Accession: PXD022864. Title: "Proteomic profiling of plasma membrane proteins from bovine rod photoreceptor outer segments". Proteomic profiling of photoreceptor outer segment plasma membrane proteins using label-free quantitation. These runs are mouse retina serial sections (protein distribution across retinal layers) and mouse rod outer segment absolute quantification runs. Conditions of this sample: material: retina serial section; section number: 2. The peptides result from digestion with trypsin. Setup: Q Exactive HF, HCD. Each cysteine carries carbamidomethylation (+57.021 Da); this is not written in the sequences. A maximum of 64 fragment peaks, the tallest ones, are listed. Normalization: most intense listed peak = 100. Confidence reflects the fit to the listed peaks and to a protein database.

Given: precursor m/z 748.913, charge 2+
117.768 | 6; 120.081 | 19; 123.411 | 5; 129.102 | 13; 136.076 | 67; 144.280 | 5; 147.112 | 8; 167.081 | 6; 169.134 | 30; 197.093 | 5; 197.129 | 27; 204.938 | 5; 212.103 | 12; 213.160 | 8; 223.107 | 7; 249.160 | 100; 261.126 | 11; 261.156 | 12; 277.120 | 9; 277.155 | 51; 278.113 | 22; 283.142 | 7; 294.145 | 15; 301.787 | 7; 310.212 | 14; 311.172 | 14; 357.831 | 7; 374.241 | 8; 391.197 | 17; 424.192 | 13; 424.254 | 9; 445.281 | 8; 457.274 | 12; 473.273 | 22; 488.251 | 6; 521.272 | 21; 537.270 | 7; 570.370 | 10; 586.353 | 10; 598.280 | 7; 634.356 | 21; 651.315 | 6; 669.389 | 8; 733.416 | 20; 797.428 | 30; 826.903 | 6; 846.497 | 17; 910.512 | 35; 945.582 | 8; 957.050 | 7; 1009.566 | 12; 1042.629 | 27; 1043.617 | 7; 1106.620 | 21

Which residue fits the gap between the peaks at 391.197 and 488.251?
Spacing 97.054 -> proline (P), residue mass 97.053.

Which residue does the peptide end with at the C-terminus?
The residue is lysine (K).

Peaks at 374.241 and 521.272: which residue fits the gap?
With a residue mass of 147.035, methionine (M) with oxidation matches the gap of 147.031.

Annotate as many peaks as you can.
{"y_1 +K": 147.112, "y_2 +N": 261.156, "y_3 +L": 374.241, "y_4 +M(+15.99)": 521.272, "y_5 +I": 634.356, "y_6 +Y": 797.428, "y_7 +I": 910.512, "y_8 +V": 1009.566, "y_9 +P": 1106.620, "b_2 +IY": 277.155, "b_3 +N": 391.197, "b_4 +P": 488.251, "y_1-18": 129.102, "y_4-64": 457.274, "y_9-64": 1042.629, "a_2": 249.160, "PV-28 internal": 169.134, "PV internal": 197.129, "NP internal": 212.103, "VI internal": 213.160, "IM(+15.99) internal": 261.126, "YN internal": 278.113, "PVI internal": 310.212, "NPV internal": 311.172, "YIM(+15.99) internal": 424.192, "NPVI internal": 424.254, "PVIY internal": 473.273, "IYIM(+15.99) internal": 537.270, "imm(Y)": 136.076}

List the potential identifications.
* IYNPVIYIM(+15.99)LNK (prob. 99%)